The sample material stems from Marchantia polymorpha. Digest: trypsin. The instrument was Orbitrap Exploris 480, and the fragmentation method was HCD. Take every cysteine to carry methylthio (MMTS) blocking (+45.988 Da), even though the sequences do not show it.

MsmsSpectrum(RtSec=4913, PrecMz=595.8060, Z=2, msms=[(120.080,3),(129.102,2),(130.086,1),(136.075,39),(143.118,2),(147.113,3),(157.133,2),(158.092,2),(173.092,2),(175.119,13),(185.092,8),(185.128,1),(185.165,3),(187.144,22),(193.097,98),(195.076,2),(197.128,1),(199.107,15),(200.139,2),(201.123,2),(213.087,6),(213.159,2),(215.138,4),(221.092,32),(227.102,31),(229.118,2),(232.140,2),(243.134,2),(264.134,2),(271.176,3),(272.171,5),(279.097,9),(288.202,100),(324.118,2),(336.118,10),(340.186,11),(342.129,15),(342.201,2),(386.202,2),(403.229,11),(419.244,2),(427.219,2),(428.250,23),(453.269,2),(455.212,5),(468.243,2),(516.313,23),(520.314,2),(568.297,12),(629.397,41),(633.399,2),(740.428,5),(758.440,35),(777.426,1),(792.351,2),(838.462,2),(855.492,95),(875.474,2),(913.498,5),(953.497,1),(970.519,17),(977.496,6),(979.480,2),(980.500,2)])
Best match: GYDPEIIDIR (confidence 0.99)
Modifications: none
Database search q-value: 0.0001
From protein: pyruvate dehydrogenase (acetyl-transferring) (AXG93_1112s1030, A0A176WAH0)
Residues: 317-326
Protein's organism: Marchantia polymorpha
Precursor neutral mass: 1189.597 Da
Order not shown by the fragments: G1-Y2
Fragment matches: 288.202 -> y2; 193.097 -> a2; 855.492 -> y7; 629.397 -> y5; 136.075 -> Y immonium; 758.440 -> y6; 221.092 -> b2; 227.102 -> int. PE; 516.313 -> y4; 428.250 -> y7^2+; 970.519 -> y8; 199.107 -> int. PE-28; 342.129 -> int. DPE; 175.119 -> y1; 568.297 -> int. PEIID; 403.229 -> y3; 340.186 -> int. PEI; 336.118 -> b3; 279.097 -> int. YD; 185.092 -> int. DP-28; 213.087 -> int. DP; 740.428 -> y6-18; 455.212 -> int. DPEI; 215.138 -> int. EI-28; 271.176 -> y2-17; 386.202 -> y3-17; 453.269 -> int. PEII; 158.092 -> y1-17; 342.201 -> int. IID; 229.118 -> int. ID; 324.118 -> int. DPE-18; 419.244 -> y7-18^2+; 838.462 -> y7-17; 201.123 -> int. ID-28; 243.134 -> int. EI; 953.497 -> y8-17